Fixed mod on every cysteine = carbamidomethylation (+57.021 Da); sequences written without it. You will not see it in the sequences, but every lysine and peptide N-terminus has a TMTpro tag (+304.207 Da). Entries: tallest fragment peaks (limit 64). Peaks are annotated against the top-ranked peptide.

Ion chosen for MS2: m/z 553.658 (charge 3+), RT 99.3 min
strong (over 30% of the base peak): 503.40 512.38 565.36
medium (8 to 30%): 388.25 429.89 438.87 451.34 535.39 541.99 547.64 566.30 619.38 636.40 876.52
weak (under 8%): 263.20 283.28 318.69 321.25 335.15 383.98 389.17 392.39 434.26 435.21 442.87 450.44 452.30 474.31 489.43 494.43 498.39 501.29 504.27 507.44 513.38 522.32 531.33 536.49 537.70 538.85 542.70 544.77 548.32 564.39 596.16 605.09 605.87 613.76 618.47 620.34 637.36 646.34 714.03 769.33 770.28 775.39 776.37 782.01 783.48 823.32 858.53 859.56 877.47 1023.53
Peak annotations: 451.34 -> y1+ +K, 565.36 -> y2+ +N, 636.40 -> y3+ +A, 318.69 -> y3++, 783.48 -> y4+ +F, 392.39 -> y4++, 442.87 -> y5++ +T, 646.34 -> b3+ +EIV, 775.39 -> b4+ +E, 388.25 -> b4++, 876.52 -> b5+ +T, 438.87 -> b5++, 1023.53 -> b6+ +F, 512.38 -> b6++, 619.38 -> y3-NH3+, 858.53 -> b5-H2O+, 429.89 -> b5-H2O++, 503.40 -> b6-H2O++, 538.85 -> b7-H2O++, 452.30 -> y1+ M+1, 566.30 -> y2+ M+1, 620.34 -> y3-NH3+ M+1, 637.36 -> y3+ M+1, 776.37 -> b4+ M+1, 859.56 -> b5-H2O+ M+1, 877.47 -> b5+ M+1
Suggested sequence: EIVETFANK
Chance of being right: 0.99
Chemical formula: C63[13C]14H125N13[15N]4O22 | Theoretical neutral mass: 1657.9536 Da | Share of listed intensity explained: 74% | Cleavages seen: 6 of 8 | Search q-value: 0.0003 | Protein: E3 SUMO-protein ligase RanBP2 (RANBP2, P49792) | Species: Homo sapiens | Order not shown by the fragments: E1-V3

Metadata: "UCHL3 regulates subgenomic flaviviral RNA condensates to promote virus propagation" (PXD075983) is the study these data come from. Species: Homo sapiens. The sample: strain: HEK293; material: streptavidin pulldown of cell lysate; extract: biotinylated proteins (BASU proximity labelling, streptavidin enrichment); mixed conditions: ZIKV sfRNA-BoxB or control RNA motif, Zika virus or mock infection. enzyme=trypsin. The measurements used Q Exactive HF as the mass spectrometer and CID for fragmentation. Fragments were measured at unit resolution, so match them within 0.5 m/z.